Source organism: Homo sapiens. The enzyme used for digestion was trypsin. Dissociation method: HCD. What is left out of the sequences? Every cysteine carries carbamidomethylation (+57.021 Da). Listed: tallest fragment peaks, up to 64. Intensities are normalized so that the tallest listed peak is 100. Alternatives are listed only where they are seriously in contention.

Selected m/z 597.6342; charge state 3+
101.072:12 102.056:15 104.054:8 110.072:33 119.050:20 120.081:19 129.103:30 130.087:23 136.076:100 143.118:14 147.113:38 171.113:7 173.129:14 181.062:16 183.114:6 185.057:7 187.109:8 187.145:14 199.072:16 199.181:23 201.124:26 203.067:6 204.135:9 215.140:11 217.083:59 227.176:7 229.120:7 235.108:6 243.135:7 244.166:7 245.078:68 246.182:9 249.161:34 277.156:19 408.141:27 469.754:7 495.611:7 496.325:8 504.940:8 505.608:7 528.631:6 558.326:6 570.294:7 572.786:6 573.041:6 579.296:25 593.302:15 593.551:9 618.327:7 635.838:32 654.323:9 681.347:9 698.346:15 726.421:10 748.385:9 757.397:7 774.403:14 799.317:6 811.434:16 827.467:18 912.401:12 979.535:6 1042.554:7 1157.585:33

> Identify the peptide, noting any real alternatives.
DEYLIN(deam)SQTTEHIVK [probable]

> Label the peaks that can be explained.
y1 (147.113); y2 (246.182); y4 (496.325); y6 (726.421); y7 (827.467); y9 (1042.554); y10 (1157.585); y10(2+) (579.296); y11(2+) (635.838); b2 (245.078); b3 (408.141); y1-H2O (129.103); y1-NH3 (130.087); y8-NH3(2+) (469.754); y10-H2O(2+) (570.294); a2 (217.083); internal N(deam)S-H2O (185.057); internal LI-CO (199.181); internal IN(deam)-CO (201.124); internal N(deam)S (203.067); internal LI (227.176); internal IN(deam) (229.120); internal YL-CO (249.161); internal YL (277.156); imm(Q) (101.072); imm(E) (102.056); imm(H) (110.072); imm(Y) (136.076)